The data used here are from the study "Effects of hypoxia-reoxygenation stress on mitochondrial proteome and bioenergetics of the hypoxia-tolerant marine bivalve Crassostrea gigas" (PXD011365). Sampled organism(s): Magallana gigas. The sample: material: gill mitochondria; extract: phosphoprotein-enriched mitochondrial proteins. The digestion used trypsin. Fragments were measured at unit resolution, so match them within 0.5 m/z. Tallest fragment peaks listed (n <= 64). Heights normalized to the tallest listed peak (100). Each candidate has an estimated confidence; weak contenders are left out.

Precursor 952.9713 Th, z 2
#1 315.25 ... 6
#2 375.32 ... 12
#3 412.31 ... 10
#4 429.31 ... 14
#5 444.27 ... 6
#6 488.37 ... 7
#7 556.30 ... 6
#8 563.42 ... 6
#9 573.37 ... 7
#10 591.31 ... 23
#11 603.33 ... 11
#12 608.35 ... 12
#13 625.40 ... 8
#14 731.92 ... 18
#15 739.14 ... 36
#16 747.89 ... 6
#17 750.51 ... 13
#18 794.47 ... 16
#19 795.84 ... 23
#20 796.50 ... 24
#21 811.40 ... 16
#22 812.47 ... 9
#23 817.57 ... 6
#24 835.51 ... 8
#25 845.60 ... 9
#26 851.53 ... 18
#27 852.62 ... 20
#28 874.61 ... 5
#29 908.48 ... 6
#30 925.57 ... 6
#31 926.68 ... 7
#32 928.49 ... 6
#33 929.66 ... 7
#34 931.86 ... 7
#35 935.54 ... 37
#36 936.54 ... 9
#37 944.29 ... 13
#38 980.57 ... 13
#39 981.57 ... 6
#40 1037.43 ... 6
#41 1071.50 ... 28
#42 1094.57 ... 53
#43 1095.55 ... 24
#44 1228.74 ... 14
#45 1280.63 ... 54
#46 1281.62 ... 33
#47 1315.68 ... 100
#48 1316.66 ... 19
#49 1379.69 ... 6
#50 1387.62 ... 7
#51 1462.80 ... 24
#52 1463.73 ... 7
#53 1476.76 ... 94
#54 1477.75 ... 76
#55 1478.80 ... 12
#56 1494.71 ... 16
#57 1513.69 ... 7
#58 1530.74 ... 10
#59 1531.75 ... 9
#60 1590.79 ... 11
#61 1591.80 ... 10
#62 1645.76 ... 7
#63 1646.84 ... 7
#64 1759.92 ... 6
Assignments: 375.32 [y3], 488.37 [y4], 603.33 [y5], 750.51 [y6], 851.53 [y7], 980.57 [y8], 1094.57 [y9], 1280.63 [y10], 1379.69 [y11], 1476.76 [y12], 739.14 [y12++], 1590.79 [y13], 795.84 [y13++], 852.62 [y14++], 315.25 [b3], 429.31 [b4], 625.40 [b6], 811.40 [b7], 925.57 [b8], 1530.74 [b13], 1645.76 [b14], 412.31 [b4-NH3], 608.35 [b6-NH3], 794.47 [b7-NH3], 908.48 [b8-NH3], 1037.43 [b9-NH3], 1513.69 [b13-NH3], 944.29 [prec-H2O++], 812.47 [b7 iso1], 981.57 [y8 iso1], 1095.55 [y9 iso1], 1281.62 [y10 iso1], 1477.75 [y12 iso1], 1531.75 [b13 iso1], 1591.80 [y13 iso1], 1646.84 [b14 iso1]
Top candidate: SNLNPVWNETFDIDLK [high, 99%]
Chemical formula: C86H129N21O28; Precursor error: -1.9 ppm; Precursor neutral mass: 1903.928 Da; Residues the ladder does not order: S1-N2, L15-K16